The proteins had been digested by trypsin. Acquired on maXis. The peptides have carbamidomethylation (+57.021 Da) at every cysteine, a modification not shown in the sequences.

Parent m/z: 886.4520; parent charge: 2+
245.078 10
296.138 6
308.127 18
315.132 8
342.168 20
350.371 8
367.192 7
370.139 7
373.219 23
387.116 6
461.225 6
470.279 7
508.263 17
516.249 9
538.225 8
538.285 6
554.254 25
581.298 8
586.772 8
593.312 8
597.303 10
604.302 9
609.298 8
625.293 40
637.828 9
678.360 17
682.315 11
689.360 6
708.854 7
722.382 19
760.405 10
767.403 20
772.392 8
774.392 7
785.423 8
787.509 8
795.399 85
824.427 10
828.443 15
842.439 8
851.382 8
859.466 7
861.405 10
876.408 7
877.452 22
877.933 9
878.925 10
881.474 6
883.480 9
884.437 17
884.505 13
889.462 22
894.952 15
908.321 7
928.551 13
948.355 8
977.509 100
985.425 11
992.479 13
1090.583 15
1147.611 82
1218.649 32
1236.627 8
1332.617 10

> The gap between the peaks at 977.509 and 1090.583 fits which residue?
The peaks are 113.074 apart, matching leucine or isoleucine (L/I) with residue mass 113.084.

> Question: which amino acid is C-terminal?
Arginine, written R.

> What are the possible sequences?
DITSHAGLPTGSVYPTR
Confidence: 0.99

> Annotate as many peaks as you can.
296.138 (internal-SHA); 373.219 (y3); 554.254 (b5); 597.303 (a6); 625.293 (b6); 678.360 (y13 2+); 682.315 (b7); 722.382 (y6); 767.403 (a8); 772.392 (y15 2+); 795.399 (b8); 877.452 (prec-H2O 2+); 877.933 (prec-NH3 2+); 977.509 (y9); 1090.583 (y10); 1147.611 (y11); 1218.649 (y12); 1236.627 (b13)

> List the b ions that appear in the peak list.
b5, b6, b7, b8 and b13.

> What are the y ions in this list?
y3, y6, y9, y10, y11, y12, y13 and y15.